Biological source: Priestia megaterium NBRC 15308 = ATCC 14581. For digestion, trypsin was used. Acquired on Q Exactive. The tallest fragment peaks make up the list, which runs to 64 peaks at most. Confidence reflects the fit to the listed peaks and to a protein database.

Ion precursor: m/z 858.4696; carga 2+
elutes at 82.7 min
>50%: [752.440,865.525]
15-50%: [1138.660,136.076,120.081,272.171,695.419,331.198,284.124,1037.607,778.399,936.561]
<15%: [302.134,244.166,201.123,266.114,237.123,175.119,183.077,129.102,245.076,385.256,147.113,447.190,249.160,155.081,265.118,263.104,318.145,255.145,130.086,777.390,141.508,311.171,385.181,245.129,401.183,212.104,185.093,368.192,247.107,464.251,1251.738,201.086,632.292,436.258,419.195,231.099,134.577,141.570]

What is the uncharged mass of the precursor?
Neutral mass = 2 × (m/z − 1.00728) = 1714.925 Da.

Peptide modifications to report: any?
No reportable modification.

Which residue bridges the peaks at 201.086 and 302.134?
The observed gap, 101.048, agrees with the residue mass of threonine (T), 101.048.

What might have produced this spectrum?
EATYITTAIGPNVLPR (very high)

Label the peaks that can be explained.
136.08 immonium Y | 155.08 int(GP) | 175.12 y1 | 183.08 b2-H2O | 201.09 b2 | 212.10 int(PN) | 237.12 int(TY-CO) | 247.11 int(TY-H2O) | 255.15 y2-NH3 | 265.12 int(TY) | 272.17 y2 | 284.12 b3-H2O | 302.13 b3 | 311.17 int(PNV) | 368.19 int(GPNV) | 385.26 y3 | 447.19 b4-H2O | 695.42 y6 | 752.44 y7 | 865.53 y8 | 936.56 y9 | 1037.61 y10 | 1138.66 y11 | 1251.74 y12

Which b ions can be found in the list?
b2 and b3.

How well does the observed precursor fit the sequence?
The error is -0.4 ppm relative to the theoretical m/z of 858.4700.

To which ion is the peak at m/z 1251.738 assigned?
m/z 1251.738 corresponds to y12, i.e. the last 12 residues (ITTAIGPNVLPR), charge 1+.